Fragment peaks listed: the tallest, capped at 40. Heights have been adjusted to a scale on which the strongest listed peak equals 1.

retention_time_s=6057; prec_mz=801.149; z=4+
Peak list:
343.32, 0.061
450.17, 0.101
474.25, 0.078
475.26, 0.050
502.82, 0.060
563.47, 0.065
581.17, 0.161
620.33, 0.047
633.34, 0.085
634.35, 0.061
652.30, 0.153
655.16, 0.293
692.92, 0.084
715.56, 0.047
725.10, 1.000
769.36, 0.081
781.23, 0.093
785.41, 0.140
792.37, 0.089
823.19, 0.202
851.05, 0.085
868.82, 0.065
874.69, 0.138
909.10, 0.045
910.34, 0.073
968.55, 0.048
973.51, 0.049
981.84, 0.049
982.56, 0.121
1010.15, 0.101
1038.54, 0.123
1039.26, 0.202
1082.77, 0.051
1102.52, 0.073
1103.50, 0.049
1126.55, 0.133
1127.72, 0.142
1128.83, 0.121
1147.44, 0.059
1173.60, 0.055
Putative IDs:
1. (+229.16)-QFQGENASK(+229.16)PVGNFLSEEEAMQM(+15.99)R [85%]
2. (+229.16)-QFQGENASK(+229.16)PVGNFLSEEEAM(+15.99)QMR [10%]
The site of the modification is ambiguous.
Modified residues: a TMT 6/10/11-plex tag on the N-terminus, a TMT 6/10/11-plex tag on K9 and oxidation on M23; Elemental formula: C131[13C]8H219N35[15N]2O45S2; Calculated mass: 3200.5636 Da; Intensity explained: 48%; Bond coverage: 11 of 23
Matched peaks (best match):
450.17  y(3) +QM(+15.99)R
581.17  y(4) +M
652.30  y(5) +A
781.23  y(6) +E
910.34  y(7) +E
1039.26  y(8) +E
620.33  y(10) 2+ +LS
633.34  b(3) +(+229.16)-QFQ
725.10  b(9) 2+
823.19  b(11) 2+ +PV
981.84  b(14) 2+ +GNF
1038.54  b(15) 2+ +L

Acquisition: In terms of species, the sample is from Paratrimastix pyriformis. Recorded for this sample: material: cells; tmt channels: differential centrifugation subcellular fractions (LOPIT). Digested with trypsin. Instrument used: Orbitrap Fusion. Fragmentation used: CID. Fragment m/z values are accurate only to about 0.5.